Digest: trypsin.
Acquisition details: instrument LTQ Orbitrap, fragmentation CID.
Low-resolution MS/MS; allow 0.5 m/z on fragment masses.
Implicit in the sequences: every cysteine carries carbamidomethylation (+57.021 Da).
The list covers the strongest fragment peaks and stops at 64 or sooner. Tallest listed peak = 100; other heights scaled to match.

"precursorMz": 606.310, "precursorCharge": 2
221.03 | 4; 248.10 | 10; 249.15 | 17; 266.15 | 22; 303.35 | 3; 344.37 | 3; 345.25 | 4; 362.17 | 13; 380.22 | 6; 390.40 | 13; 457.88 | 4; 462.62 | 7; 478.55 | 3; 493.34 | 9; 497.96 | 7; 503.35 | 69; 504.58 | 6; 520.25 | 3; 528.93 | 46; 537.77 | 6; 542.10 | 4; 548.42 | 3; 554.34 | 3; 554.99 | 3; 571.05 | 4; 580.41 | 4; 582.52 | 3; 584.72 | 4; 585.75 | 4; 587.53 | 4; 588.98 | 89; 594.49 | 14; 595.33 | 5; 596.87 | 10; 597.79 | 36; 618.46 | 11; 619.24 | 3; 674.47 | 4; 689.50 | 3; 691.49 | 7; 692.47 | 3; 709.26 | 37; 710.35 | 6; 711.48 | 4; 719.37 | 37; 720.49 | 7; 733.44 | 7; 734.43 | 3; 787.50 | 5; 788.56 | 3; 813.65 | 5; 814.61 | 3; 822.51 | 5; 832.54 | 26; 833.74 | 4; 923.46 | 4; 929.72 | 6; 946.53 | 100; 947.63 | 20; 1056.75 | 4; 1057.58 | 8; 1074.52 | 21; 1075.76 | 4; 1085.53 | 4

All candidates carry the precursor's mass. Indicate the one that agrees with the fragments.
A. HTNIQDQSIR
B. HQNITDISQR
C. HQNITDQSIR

It is B, HQNITDISQR. Matched ions (b and y): 7 for A, 15 for B and 13 for C.

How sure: very high, 99%
Interpreted peaks: {"248.10": "b2-H2O", "249.15": "b2-NH3", "266.15": "b2", "303.35": "y2", "362.17": "b3-H2O", "380.22": "b3", "390.40": "y3", "493.34": "b4", "503.35": "y4", "528.93": "y9-H2O^2+", "594.49": "b5", "595.33": "b5 isotope", "597.79": "precursor-H2O^2+", "618.46": "y5", "709.26": "b6", "710.35": "b6 isotope", "719.37": "y6", "720.49": "y6 isotope", "822.51": "b7", "832.54": "y7", "833.74": "y7 isotope", "946.53": "y8", "947.63": "y8 isotope", "1057.58": "y9-NH3", "1074.52": "y9"}